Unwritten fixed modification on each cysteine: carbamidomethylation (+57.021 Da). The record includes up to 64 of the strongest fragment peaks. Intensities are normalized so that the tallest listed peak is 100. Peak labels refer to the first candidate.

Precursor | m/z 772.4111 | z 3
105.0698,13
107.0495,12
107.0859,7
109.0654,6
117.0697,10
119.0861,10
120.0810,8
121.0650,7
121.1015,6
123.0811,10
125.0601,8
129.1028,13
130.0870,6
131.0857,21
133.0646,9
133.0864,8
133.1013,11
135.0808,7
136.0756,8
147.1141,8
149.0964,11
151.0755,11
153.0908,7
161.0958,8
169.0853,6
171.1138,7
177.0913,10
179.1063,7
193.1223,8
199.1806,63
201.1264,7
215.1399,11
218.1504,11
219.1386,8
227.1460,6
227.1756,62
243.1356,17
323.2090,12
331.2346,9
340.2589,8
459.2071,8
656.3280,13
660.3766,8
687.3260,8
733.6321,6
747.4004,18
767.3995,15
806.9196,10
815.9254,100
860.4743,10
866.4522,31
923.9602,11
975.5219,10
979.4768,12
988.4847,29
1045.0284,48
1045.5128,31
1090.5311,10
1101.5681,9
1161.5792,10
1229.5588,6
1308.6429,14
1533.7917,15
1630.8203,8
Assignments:
mz,ion
147.1141,y1
218.1504,y2
331.2346,y3
747.4004,y7
975.5219,y9
1090.5311,y10
1161.5792,y11
1308.6429,y12
1533.7917,y14
767.3995,y14(2+)
815.9254,y15(2+)
866.4522,y16(2+)
923.9602,y17(2+)
988.4847,y18(2+)
1045.0284,y19(2+)
1101.5681,y20(2+)
227.1756,b2
340.2589,b3
129.1028,y1-H2O
130.0870,y1-NH3
201.1264,y2-NH3
806.9196,y15-H2O(2+)
979.4768,y18-H2O(2+)
199.1806,a2
215.1399,int LE-CO
243.1356,int LE
323.2090,int PPK
459.2071,int LEDT
120.0810,Imm-F
Peptide: ILLEDTPPKFADDLSNSQLAK, 99%
Modified residues: none
Formula: C103H167N25O35
Mass error: +2.5 ppm
Share of listed intensity explained: 64%
Protein match: Cytochrome c oxidase assembly protein COX20, mitochondrial (COX20, Q04935)
Taxon: Saccharomyces cerevisiae
Measured neutral mass: 2314.211 Da
Stretches of unproven order: P8-K9, D13-L14, S15-Q18

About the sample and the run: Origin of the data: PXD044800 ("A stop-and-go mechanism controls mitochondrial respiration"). The specimen is from Saccharomyces cerevisiae. Experimental condition: material: mitochondria. Protein cleavage by trypsin. The spectra were recorded on Orbitrap Exploris 480.